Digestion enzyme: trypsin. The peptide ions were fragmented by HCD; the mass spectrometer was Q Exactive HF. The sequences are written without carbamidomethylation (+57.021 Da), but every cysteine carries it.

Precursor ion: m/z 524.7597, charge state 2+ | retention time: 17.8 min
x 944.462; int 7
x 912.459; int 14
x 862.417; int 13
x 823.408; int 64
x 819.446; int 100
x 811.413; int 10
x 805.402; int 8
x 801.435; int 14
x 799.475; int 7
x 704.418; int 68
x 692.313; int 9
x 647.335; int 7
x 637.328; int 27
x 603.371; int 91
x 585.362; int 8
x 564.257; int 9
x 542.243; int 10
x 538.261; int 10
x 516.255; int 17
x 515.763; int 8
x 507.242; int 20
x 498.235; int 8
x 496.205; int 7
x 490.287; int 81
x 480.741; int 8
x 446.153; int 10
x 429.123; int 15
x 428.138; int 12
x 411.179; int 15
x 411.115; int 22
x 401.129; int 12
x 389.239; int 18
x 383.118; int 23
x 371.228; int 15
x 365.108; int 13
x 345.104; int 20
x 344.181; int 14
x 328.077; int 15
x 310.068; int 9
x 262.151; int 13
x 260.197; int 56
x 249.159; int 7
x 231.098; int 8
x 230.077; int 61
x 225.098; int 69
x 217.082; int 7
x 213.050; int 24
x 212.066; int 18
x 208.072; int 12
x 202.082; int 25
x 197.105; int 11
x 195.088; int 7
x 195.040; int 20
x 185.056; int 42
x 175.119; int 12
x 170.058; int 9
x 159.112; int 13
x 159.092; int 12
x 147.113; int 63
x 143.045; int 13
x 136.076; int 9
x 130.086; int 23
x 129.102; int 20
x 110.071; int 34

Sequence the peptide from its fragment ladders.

In neutral form, the 2+ precursor at m/z 524.7597 has a mass of 1047.505 Da.

y series, reading in from the C-terminus, initial value water plus a proton (19.018):
y1 147.113: +128.095 = K
y2 260.197: +113.084 = L/I
y3 389.239: +129.042 = E
y4 490.287: +101.048 = T
y5 603.371: +113.084 = L/I
y6 704.418: +101.047 = T
y7 819.446: +115.028 = D
Delta mass, final y ion to intact peptide (MH+): 229.07 = a gap consistent with D + N

From the N-terminus, the b series, with one proton (1.007) as its origin:
b2 230.077: +229.070 = a gap consistent with D + N
b3 345.104: +115.027 = D
b4 446.153: +101.049 = T

Result: {229.070}DTLTELK, incomplete where a mass is shown. Each L may be isoleucine.

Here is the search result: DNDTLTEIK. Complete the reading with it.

229.070 = DN (calculated 229.070)
The whole peptide comes to 1047.508 Da, against 1047.505 measured.

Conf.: almost certain
Labelled peaks: y1-H2O (129.102), y1-NH3 (130.086), y1 (147.113), a2 (202.082), b2-H2O (212.066), b2-NH3 (213.050), DT internal (217.082), b2 (230.077), TE internal (231.098), y2 (260.197), b3-NH3 (328.077), LTE internal (344.181), b3 (345.104), y3-H2O (371.228), y3 (389.239), b4-H2O (428.138), b4-NH3 (429.123), b4 (446.153), y4 (490.287), y5-H2O (585.362), y5 (603.371), y6 (704.418), y7-H2O (801.435), y7 (819.446)